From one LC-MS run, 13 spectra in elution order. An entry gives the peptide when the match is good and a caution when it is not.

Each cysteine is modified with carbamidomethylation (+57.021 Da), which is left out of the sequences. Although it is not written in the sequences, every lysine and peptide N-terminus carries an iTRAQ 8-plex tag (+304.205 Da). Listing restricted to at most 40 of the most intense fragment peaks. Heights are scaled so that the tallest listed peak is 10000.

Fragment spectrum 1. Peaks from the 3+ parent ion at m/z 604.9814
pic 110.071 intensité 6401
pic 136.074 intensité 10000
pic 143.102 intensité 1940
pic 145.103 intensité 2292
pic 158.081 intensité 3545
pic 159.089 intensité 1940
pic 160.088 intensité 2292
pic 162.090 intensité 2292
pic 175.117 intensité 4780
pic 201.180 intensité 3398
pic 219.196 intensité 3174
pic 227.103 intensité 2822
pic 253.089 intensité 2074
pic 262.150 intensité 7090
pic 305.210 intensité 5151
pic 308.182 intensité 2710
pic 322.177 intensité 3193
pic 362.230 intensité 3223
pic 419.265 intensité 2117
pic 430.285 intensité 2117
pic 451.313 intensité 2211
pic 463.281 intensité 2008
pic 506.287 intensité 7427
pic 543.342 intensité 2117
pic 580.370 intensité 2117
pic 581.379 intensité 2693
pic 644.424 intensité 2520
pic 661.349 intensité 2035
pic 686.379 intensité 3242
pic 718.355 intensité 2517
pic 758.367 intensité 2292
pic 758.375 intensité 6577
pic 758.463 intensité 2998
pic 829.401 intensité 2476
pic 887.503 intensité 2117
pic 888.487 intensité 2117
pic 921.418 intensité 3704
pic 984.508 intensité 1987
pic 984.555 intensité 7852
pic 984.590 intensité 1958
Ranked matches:
1. GGSHDAPENTLAAIR 90%
Matched intensity: 36%
Species: Felis catus
Precursor neutral mass: 1811.922 Da
Peak annotations: y1 175.117 | y4 430.285 | y7 758.463 | y8 887.503 | y9 984.555 | b1 362.230 | b3 506.287 | b4^2 322.177 | b5 758.375 | b6 829.401 | immonium H 110.071

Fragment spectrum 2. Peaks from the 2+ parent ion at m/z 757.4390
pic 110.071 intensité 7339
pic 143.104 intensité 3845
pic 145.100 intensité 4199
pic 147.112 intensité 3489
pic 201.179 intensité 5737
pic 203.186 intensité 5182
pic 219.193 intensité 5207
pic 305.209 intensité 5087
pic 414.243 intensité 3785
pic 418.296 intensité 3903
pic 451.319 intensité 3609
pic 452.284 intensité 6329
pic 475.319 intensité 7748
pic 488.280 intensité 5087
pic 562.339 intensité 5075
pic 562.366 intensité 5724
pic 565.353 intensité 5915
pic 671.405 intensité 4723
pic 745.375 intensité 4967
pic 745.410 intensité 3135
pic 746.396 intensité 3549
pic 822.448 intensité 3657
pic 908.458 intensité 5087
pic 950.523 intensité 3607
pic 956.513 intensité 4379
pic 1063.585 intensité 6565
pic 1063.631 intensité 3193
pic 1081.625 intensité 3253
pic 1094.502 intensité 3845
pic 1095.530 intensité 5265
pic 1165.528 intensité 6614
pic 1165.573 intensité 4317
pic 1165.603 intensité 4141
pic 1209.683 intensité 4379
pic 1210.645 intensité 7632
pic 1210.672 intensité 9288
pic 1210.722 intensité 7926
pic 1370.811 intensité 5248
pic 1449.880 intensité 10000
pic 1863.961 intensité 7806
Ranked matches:
1. GIAQM(+15.99)LEK 40%
Precursor neutral mass: 1512.863 Da
Peak annotations: y1 451.319 | b2 475.319 | b7 1063.585 | y5-H2O 950.523

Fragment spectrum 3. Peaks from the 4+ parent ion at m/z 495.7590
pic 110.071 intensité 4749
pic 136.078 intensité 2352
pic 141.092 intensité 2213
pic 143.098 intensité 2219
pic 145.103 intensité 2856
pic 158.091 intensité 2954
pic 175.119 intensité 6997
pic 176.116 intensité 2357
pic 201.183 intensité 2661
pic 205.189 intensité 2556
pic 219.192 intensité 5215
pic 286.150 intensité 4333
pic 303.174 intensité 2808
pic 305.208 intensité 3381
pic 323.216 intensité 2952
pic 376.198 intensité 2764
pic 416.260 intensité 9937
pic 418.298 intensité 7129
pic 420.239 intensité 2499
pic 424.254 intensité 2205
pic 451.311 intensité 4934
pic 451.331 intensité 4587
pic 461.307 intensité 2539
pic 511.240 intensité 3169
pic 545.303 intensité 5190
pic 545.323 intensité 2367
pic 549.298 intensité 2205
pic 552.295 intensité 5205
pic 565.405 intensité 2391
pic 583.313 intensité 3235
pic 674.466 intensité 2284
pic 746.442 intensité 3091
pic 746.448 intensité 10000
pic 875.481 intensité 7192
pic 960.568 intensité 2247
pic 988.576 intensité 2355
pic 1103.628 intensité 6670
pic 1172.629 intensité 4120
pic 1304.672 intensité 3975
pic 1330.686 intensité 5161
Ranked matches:
1. RIGDELDSNMELQR 99%
Matched intensity: 43%
Precursor neutral mass: 1979.007 Da
Peak annotations: y1 175.119 | y2 303.174 | y3 416.260 | y4 545.303 | b1 461.307 | b4 746.448 | b5 875.481 | b6 988.576 | b7^2 552.295 | b9 1304.672 | y1-NH3 158.091 | y2-NH3 286.150 | b8-H2O 1172.629

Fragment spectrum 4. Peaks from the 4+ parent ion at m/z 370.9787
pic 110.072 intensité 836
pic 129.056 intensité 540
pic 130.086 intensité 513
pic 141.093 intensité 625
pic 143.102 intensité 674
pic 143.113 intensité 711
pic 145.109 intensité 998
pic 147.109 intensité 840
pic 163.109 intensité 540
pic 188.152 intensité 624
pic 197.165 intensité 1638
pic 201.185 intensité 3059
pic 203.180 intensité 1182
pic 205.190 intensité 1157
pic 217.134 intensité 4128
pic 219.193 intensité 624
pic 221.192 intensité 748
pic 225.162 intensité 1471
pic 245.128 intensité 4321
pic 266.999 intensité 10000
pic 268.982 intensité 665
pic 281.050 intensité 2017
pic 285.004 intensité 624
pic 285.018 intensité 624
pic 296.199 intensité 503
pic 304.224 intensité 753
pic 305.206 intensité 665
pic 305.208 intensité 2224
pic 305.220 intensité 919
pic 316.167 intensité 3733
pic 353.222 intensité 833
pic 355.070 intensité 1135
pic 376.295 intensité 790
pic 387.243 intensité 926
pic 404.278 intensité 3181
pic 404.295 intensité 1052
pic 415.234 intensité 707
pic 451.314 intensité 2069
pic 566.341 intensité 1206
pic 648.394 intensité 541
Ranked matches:
1. VPFAVPDK 90%
Matched intensity: 12%
Precursor neutral mass: 1479.886 Da
Peak annotations: y1 451.314 | y2 566.341 | b1 404.278 | b3 648.394

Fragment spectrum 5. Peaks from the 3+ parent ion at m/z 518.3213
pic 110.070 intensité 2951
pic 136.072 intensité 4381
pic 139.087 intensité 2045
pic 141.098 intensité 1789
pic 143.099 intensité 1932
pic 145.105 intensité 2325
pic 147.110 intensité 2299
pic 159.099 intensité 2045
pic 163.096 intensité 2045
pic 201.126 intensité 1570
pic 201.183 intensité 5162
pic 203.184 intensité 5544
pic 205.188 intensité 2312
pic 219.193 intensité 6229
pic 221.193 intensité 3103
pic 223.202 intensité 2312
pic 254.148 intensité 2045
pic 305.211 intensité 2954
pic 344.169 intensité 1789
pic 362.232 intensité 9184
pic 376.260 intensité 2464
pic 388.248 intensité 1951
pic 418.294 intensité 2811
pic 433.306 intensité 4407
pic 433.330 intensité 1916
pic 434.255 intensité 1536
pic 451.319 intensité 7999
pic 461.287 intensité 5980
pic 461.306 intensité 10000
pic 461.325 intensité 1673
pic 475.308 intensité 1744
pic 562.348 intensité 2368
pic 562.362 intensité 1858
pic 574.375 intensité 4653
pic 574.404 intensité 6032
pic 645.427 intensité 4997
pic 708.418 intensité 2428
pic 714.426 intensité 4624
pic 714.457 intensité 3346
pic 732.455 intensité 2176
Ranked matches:
1. GVLASLEQK 99%
Matched intensity: 39%
Species: Felis catus
Precursor neutral mass: 1551.942 Da
Peak annotations: y1 451.319 | y3 708.418 | b1 362.232 | b2 461.306 | b3 574.375 | b4 645.427 | b5 732.455 | y2-NH3 562.348 | b5-H2O 714.457 | a2 433.306 | cleaved tag 305.211

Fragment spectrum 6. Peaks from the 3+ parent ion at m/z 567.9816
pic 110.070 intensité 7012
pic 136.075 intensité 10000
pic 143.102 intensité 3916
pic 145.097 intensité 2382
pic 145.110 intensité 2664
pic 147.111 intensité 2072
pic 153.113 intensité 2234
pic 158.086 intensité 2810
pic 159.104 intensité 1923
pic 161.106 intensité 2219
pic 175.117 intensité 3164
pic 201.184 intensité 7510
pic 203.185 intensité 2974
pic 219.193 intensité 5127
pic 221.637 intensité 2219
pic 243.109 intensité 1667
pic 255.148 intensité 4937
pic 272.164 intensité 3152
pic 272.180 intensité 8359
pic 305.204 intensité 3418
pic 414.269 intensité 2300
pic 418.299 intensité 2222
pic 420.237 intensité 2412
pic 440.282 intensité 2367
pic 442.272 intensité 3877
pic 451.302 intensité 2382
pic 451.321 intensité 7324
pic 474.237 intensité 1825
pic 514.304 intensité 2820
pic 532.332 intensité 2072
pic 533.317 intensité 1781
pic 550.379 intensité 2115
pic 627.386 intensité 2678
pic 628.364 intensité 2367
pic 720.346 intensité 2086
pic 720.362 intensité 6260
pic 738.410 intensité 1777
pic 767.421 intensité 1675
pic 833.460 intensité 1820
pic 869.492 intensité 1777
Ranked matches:
1. HYDLNQLLEPR 98%
Matched intensity: 38%
Species: Felis catus
Precursor neutral mass: 1700.923 Da
Peak annotations: y1 175.117 | y4 514.304 | y5 627.386 | y7 869.492 | b1 442.272 | b1^2 221.637 | b3 720.362 | b4 833.460 | y2-NH3 255.148 | y6-NH3 738.410 | a1 414.269 | immonium H 110.070 | immonium Y 136.075

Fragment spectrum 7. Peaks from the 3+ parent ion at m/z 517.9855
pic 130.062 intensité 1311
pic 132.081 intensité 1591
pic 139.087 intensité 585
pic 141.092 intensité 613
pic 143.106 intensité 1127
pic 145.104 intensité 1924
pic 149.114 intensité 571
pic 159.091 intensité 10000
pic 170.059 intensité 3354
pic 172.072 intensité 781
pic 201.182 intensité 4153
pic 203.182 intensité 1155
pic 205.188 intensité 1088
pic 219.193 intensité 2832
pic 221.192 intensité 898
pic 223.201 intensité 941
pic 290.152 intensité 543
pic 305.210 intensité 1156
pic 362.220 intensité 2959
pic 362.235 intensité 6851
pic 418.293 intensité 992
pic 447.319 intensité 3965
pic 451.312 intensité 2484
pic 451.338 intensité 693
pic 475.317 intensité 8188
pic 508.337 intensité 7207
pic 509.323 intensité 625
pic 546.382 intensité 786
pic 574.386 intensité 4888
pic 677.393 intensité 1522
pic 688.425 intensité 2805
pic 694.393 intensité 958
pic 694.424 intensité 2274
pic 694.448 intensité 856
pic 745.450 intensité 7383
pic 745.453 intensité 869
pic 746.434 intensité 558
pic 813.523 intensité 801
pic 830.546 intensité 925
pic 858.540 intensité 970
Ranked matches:
1. GLVNGLWGK 99%
Matched intensity: 65%
Species: Felis catus
Precursor neutral mass: 1550.935 Da
Peak annotations: y1 451.312 | y2 508.337 | y3 694.424 | b1 362.235 | b2 475.317 | b3 574.386 | b4 688.425 | b5 745.450 | b6 858.540 | y3-NH3 677.393 | a2 447.319 | a3 546.382 | int NG 172.072 | immonium W 159.091 | cleaved tag 305.210

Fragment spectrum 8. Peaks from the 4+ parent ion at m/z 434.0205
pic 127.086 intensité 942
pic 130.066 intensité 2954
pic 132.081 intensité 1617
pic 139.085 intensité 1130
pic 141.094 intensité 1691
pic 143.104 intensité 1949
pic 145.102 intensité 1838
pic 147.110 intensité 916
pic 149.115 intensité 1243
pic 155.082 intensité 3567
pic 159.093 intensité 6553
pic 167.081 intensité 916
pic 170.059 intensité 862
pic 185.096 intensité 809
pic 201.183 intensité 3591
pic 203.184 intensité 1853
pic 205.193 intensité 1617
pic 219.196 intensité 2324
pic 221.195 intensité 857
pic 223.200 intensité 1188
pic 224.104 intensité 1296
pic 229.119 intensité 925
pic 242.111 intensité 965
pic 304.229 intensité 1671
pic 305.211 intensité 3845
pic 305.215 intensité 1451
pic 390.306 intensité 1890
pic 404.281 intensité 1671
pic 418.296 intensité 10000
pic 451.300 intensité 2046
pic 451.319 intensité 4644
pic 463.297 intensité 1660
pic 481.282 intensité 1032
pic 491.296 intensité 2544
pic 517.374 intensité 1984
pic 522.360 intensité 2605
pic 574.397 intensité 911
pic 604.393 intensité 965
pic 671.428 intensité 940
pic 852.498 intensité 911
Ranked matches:
1. IVPGLPSGWAK 99%
Matched intensity: 38%
Species: Felis catus
Precursor neutral mass: 1732.053 Da
Peak annotations: y1 451.319 | y2 522.360 | y5 852.498 | b1 418.296 | b2 517.374 | b4 671.428 | a1 390.306 | immonium W 159.093 | cleaved tag 305.215

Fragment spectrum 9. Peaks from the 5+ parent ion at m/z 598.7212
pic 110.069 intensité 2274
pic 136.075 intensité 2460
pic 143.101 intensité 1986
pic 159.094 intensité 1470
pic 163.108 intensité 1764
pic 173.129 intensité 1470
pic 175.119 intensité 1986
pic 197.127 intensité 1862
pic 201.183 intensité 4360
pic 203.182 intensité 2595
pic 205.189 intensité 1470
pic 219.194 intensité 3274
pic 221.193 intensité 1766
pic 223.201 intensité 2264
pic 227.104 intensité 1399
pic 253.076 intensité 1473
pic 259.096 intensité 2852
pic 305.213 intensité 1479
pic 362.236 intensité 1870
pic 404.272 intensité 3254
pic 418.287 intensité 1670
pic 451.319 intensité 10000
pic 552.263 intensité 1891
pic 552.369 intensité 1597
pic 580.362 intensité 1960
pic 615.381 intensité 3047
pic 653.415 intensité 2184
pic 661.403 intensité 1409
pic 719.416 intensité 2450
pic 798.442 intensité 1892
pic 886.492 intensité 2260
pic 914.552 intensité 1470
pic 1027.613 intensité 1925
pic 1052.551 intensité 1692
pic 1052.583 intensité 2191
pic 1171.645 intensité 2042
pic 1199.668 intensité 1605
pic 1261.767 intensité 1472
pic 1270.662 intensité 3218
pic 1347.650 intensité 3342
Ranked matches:
1. VWAHYEEQPVEEVAPVLEEK 90%
Matched intensity: 28%
Species: Felis catus
Precursor neutral mass: 2988.570 Da
Peak annotations: y1 451.319 | y2 580.362 | b3 661.403 | b4 798.442 | b8 1347.650 | immonium H 110.069 | immonium Y 136.075 | immonium W 159.094 | cleaved tag 305.213

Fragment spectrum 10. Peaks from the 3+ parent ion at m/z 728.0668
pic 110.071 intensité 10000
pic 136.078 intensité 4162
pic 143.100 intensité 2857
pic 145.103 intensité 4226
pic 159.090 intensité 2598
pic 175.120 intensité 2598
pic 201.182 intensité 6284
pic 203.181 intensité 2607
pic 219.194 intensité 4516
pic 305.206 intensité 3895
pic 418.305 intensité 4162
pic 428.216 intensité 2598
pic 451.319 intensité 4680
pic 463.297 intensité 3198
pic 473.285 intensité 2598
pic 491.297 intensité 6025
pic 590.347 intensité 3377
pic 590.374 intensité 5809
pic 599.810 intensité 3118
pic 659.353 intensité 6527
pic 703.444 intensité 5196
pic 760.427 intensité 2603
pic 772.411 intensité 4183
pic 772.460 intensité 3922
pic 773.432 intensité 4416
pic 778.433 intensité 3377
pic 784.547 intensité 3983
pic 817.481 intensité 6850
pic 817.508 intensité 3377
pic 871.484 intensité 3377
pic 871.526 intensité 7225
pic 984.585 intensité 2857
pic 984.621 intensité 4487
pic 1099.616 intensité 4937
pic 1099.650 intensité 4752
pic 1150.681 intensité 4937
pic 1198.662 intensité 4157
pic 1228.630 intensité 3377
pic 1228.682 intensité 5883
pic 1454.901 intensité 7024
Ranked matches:
1. WVLNHEDLVLGEQIGR 99%
Matched intensity: 37%
Species: Felis catus
Precursor neutral mass: 2181.179 Da
Peak annotations: y1 175.120 | y4 473.285 | y6 659.353 | y8 871.484 | y9 984.585 | y10 1099.616 | y11 1228.630 | b1 491.297 | b3 703.444 | b4 817.481 | b7^2 599.810 | a1 463.297 | int LGEQ 428.216 | immonium H 110.071 | immonium W 159.090

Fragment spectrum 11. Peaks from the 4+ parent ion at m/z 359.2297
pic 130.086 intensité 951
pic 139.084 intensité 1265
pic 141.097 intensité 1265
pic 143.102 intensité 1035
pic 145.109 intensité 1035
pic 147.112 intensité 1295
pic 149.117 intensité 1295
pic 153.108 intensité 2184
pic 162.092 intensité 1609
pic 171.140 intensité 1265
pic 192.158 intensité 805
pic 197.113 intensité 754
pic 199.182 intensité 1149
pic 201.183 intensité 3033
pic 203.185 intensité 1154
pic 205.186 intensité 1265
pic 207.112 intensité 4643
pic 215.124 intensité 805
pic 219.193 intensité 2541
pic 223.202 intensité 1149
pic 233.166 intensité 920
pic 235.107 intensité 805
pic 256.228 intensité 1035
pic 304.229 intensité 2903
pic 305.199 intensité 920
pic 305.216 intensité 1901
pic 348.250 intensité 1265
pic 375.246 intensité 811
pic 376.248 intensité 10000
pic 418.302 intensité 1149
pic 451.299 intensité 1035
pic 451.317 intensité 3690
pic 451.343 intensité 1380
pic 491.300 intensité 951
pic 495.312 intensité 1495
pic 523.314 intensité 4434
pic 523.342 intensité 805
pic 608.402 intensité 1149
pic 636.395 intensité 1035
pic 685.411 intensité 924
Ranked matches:
1. AFIISFK 98%
Matched intensity: 35%
Species: Felis catus
Precursor neutral mass: 1432.890 Da
Peak annotations: y1 451.317 | y3 685.411 | b1 376.248 | b2 523.314 | b3 636.395 | a1 348.250 | a2 495.312 | a3 608.402

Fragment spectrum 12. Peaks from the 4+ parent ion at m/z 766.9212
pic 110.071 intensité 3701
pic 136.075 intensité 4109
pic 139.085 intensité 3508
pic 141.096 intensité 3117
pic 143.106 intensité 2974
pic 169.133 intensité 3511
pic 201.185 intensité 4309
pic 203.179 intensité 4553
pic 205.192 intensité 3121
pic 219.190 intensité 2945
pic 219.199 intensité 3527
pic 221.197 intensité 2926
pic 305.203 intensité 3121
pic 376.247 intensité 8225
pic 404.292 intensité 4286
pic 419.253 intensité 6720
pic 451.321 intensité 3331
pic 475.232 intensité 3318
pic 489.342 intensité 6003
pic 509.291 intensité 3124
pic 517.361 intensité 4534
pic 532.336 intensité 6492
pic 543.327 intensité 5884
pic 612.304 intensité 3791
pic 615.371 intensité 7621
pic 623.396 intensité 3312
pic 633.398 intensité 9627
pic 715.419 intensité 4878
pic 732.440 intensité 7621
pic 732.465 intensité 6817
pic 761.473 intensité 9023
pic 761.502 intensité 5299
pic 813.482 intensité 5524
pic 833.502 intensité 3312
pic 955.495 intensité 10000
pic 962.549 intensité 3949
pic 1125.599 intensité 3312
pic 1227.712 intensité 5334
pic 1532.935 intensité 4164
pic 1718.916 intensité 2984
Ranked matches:
1. NLTVTETQDAVFTVELTHPNVK 90%
Matched intensity: 34%
Species: Felis catus
Precursor neutral mass: 3063.656 Da
Peak annotations: y1 451.321 | y4 761.473 | b1 419.253 | b2 532.336 | b3 633.398 | b4 732.465 | b5 833.502 | b6 962.549 | b3-H2O 615.371 | b4-NH3 715.419 | immonium H 110.071

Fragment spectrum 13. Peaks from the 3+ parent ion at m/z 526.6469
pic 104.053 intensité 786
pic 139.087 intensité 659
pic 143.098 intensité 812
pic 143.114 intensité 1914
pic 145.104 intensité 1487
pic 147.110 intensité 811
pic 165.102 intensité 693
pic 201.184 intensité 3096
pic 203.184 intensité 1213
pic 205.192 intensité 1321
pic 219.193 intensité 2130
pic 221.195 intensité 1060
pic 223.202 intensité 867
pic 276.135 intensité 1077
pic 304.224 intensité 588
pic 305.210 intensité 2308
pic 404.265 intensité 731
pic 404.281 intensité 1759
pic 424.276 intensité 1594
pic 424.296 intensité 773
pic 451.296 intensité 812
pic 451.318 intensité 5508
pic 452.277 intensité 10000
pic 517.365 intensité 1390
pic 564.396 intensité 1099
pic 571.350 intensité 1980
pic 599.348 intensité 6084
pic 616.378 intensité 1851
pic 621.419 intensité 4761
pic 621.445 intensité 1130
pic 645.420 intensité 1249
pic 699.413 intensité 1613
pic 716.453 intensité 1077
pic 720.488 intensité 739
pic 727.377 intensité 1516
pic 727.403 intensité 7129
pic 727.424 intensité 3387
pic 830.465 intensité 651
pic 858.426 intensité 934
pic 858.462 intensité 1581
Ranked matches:
1. FFQMVGLK 99%
Matched intensity: 54%
Species: Felis catus
Precursor neutral mass: 1576.919 Da
Peak annotations: y1 451.318 | y2 564.396 | y3 621.419 | y4 720.488 | b1 452.277 | b2 599.348 | b3 727.403 | a1 424.276 | a2 571.350 | a3 699.413 | immonium M 104.053 | cleaved tag 305.210

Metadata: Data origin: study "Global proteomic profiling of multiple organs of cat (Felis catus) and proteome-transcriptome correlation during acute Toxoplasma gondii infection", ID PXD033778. Taxonomy: Felis catus. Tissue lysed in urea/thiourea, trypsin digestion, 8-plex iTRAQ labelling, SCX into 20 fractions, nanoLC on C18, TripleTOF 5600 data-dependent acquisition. The sample: time: 7 days post-infection. Digestion was done with trypsin. Instrument of acquisition: TripleTOF 5600.